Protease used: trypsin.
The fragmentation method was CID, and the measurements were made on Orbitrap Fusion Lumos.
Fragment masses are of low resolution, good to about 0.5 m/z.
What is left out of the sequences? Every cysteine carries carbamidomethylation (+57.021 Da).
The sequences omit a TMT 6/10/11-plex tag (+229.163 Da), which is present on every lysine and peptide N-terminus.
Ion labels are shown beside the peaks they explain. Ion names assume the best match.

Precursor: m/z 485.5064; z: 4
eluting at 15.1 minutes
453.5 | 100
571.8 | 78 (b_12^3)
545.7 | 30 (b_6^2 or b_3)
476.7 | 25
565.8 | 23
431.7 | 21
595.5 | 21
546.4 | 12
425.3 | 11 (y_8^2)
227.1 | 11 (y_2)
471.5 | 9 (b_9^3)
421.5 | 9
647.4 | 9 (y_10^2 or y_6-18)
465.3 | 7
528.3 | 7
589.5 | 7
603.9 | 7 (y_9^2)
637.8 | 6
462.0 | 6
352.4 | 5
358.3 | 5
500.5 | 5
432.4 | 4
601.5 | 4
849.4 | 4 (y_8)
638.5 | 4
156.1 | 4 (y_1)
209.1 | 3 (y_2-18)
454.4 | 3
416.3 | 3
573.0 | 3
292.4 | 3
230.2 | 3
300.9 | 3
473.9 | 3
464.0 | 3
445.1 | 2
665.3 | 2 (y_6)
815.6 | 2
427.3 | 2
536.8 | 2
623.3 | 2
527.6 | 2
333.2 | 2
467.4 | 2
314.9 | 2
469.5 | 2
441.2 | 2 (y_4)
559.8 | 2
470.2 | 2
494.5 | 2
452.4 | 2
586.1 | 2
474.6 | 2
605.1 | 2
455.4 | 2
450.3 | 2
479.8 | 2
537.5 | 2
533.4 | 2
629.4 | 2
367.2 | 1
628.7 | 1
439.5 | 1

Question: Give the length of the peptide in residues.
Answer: It contains 14 residues.

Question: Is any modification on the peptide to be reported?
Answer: Modifications to report: none.

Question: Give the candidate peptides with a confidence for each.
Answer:
1) SNNTSKPSHSVDAH, probability 99%